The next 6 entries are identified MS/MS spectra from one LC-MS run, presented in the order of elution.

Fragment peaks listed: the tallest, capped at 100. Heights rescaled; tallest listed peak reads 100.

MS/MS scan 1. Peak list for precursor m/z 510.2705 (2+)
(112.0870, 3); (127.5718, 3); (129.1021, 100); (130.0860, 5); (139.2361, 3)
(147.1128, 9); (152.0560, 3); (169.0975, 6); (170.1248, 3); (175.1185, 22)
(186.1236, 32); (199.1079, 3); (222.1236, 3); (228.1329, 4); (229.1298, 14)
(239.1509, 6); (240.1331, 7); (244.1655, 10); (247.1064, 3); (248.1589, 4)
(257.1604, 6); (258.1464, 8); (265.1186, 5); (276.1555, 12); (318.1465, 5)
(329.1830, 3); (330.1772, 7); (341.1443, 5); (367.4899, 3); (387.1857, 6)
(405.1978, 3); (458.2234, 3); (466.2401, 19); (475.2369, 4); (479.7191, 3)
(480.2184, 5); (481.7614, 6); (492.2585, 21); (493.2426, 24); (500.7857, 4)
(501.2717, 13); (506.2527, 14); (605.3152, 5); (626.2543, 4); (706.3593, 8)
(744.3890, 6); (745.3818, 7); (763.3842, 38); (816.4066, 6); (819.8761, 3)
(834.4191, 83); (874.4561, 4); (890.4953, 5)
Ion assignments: 147.1128: y1 +K, 276.1555: y2 +E, 405.1978: y3 +E, 605.3152: y5 +VT, 706.3593: y6 +T, 763.3842: y7 +G, 834.4191: y8 +A, 481.7614: y9^2 +K, 186.1236: b2 +GK, 257.1604: b3 +A, 744.3890: b8, 129.1021: y1-18, 130.0860: y1-17, 258.1464: y2-18, 387.1857: y3-18, 816.4066: y8-18, 169.0975: b2-17, 239.1509: b3-18, 240.1331: b3-17, 501.2717: parent-18^2, 329.1830: int(AGTV)
Putative IDs: {"GKAGTVTEEK": "99%"}

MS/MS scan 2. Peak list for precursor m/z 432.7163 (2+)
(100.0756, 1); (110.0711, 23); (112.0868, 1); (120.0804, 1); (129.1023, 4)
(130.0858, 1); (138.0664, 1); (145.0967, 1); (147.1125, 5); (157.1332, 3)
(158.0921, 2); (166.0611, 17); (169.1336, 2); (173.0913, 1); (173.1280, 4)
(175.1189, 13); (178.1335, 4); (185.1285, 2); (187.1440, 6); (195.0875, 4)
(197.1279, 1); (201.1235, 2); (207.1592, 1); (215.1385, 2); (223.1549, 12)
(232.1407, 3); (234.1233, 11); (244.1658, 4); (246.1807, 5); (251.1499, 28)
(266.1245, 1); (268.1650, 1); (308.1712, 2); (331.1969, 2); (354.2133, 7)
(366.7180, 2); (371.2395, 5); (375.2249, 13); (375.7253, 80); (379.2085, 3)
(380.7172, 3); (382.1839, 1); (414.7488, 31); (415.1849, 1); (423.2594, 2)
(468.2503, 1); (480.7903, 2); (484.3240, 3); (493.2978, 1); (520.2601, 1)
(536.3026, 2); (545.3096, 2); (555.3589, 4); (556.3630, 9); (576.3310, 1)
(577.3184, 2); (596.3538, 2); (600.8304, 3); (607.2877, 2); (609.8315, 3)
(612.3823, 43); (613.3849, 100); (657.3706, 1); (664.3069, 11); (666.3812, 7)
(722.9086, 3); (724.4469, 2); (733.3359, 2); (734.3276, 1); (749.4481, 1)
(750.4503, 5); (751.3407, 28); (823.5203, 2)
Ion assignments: 175.1189: y1 +R, 520.2601: y4 +CIE, 607.2877: y5 +S, 664.3069: y6 +G, 751.3407: y7 +S, 201.1235: b2 +IS, 158.0921: y1-17, 733.3359: y7-18, 173.1280: a2, 112.0868: imm. R-17
Putative IDs: {"ISGSCIER": "90%"}
Likely co-fragmented peptide: LHGALPVR, 2+, precursor 431.77. Ions: 251.1499: b2, 308.1712: b3, 371.2395: y3, 379.2085: b4, 484.3240: y4, 555.3589: y5, 612.3823: y6

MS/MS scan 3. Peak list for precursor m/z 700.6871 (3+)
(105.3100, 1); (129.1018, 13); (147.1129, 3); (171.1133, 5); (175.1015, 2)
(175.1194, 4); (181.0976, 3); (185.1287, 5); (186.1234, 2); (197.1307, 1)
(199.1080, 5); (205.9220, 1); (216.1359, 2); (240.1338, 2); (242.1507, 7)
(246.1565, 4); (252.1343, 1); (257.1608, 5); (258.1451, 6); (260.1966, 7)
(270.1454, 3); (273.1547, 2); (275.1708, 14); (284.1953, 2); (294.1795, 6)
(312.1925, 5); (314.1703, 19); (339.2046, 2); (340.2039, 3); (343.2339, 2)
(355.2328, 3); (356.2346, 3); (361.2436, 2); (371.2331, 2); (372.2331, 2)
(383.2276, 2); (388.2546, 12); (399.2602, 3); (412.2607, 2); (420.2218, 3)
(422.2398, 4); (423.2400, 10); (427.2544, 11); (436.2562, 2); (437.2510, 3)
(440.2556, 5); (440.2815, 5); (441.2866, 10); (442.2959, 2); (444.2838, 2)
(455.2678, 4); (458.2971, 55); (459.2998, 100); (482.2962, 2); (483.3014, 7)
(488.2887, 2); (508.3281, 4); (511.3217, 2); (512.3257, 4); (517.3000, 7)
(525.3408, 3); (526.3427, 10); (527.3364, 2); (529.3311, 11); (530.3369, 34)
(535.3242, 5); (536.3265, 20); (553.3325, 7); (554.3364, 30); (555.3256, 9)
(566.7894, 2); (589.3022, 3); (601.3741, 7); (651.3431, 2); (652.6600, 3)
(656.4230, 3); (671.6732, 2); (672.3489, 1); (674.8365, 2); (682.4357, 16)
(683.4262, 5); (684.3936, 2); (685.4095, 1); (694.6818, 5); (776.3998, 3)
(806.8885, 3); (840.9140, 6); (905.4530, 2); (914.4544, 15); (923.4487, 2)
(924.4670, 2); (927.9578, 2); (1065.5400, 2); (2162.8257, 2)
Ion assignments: 175.1194: y1 +R, 246.1565: y2 +A, 488.2887: y4 +LE, 651.3431: y5 +Y, 923.4487: y8 +GNT, 1065.5400: y10 +AA, 776.3998: y14^2, 840.9140: y15^2 +E, 914.4544: y16^2 +F, 671.6732: y18^3 +GK, 273.1547: b3 +SGK, 420.2218: b4 +F, 589.3022: b11^2, 674.8365: b13^2 +GN, 806.8885: b15^2 +TY, 927.9578: b17^2 +LE, 905.4530: y8-18, 694.6818: parent-18^3
Putative IDs: {"SGKFESRKDAAGNTYLEAR": "90%"}

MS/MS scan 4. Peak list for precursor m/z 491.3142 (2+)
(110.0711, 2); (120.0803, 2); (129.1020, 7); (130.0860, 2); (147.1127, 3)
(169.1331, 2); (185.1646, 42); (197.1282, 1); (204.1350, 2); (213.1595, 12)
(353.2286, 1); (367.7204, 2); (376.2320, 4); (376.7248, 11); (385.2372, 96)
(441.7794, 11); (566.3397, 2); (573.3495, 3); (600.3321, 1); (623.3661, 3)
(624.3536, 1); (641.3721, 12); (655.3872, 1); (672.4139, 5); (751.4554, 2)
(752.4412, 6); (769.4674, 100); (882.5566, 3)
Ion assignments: 147.1127: y1 +K, 204.1350: y2 +G, 573.3495: y5 +RVN, 672.4139: y6 +V, 769.4674: y7 +P, 385.2372: y7^2, 882.5566: y8 +L, 441.7794: y8^2, 213.1595: b2 +VL, 129.1020: y1-18, 130.0860: y1-17, 655.3872: y6-17, 752.4412: y7-17, 376.7248: y7-17^2, 185.1646: a2, 169.1331: int(PV-28), 197.1282: int(PV), 353.2286: int(PVR), 566.3397: int(PVRVN), 623.3661: int(PVRVNG)
Putative IDs: {"VLPVRVNGK": "99%"}

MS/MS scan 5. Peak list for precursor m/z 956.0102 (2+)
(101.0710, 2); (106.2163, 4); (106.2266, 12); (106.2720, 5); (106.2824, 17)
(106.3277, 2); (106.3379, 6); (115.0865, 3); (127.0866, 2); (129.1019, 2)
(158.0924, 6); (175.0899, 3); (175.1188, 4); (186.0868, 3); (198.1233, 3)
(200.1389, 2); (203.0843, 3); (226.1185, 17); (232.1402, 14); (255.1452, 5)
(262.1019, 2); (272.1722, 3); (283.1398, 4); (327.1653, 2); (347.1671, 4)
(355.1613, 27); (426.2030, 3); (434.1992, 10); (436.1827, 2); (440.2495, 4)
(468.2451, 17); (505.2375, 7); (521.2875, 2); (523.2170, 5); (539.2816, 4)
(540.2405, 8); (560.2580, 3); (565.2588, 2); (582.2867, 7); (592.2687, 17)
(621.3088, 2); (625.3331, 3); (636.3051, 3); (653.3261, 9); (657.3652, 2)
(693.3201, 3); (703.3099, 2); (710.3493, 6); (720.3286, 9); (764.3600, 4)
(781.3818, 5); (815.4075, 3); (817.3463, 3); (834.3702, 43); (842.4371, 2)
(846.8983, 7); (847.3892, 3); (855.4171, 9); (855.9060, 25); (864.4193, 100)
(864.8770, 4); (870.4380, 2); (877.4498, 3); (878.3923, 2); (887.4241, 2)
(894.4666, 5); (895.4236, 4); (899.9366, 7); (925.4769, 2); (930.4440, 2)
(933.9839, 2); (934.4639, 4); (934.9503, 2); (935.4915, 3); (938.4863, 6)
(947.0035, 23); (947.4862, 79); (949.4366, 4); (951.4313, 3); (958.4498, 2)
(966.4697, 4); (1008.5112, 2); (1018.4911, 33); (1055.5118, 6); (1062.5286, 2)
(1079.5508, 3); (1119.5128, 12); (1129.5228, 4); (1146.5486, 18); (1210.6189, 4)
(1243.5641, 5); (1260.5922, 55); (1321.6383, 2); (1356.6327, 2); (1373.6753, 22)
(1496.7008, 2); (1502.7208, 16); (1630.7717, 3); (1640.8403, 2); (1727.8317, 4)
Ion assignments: 175.1188: y1 +R, 272.1722: y2 +P, 657.3652: y6, 521.2875: y9^2 +VRE, 842.4371: y15^2, 870.4380: b8, 158.0924: y1-17, 255.1452: y2-17, 925.4769: y8-17, 1210.6189: y11-17, 426.2030: b4-17, 539.2816: b5-17, 101.0710: a1, 200.1389: a2, 947.0035: parent-18^2, 947.4862: parent-17^2
Putative IDs: {"QVSQLQGEVREVASQPR": "90%"}
Likely co-fragmented peptide: NAPQEINQAINQSASDGR, 2+, precursor 956.96. Ions: 186.0868: b2, 232.1402: y2, 283.1398: b3, 347.1671: y3, 434.1992: y4, 505.2375: y5, 540.2405: b5, 592.2687: y6, 653.3261: b6, 720.3286: y7, 834.3702: y8, 895.4236: b8, 1018.4911: y10, 1079.5508: b10, 1146.5486: y11, 1260.5922: y12, 1321.6383: b12, 1373.6753: y13, 1502.7208: y14, 1630.7717: y15, 1727.8317: y16

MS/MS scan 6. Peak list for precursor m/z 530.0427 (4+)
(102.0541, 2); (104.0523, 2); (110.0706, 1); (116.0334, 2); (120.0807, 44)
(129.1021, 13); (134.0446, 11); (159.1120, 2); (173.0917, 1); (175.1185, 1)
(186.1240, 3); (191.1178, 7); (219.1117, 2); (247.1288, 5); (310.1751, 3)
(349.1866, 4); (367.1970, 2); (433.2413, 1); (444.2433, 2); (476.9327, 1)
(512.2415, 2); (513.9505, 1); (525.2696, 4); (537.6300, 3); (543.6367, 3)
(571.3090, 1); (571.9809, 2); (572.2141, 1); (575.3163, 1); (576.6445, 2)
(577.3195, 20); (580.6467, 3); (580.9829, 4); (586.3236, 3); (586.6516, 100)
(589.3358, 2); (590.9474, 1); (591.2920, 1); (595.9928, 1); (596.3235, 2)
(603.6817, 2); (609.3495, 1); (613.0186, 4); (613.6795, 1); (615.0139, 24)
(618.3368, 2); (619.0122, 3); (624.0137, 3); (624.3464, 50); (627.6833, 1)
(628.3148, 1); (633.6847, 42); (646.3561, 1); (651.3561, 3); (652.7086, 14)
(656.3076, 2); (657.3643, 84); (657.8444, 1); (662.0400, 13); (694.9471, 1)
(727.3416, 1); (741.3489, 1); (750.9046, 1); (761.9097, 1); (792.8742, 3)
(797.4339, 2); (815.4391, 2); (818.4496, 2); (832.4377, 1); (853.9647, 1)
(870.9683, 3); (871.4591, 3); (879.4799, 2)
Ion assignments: 134.0446: y1 +D, 247.1288: y2 +L, 750.9046: y15^2, 815.4391: y16^2 +E, 595.9928: y17^3 +R, 633.6847: y18^3 +I, 657.3643: y19^3 +A, 219.1117: b2 +FA, 444.2433: b8^2, 476.9327: b14^3, 543.6367: b16^3 +IS, 879.4799: b17^2 +E, 586.6516: b17^3, 624.3464: b18^3 +I, 662.0400: b19^3 +L, 116.0334: y1-18, 870.9683: b17-17^2, 191.1178: a2, 102.0541: imm. E, 120.0807: imm. F, 596.3235: y17^3 iso1
Putative IDs: {"FAIREGGRTVGAGRISEILD": "99%"}

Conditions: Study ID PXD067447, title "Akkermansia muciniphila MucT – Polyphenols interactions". The sample is from Akkermansia muciniphila ATCC BAA-835. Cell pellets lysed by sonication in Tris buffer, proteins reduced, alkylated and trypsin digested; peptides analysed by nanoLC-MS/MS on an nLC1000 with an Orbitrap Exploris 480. The sample: strain: MucT (ATCC BAA-835); material: cells; medium: basal medium; treatment: vehicle control; time: 21 h. Enzyme: trypsin. Which instrument and fragmentation? Orbitrap Exploris 480 and HCD.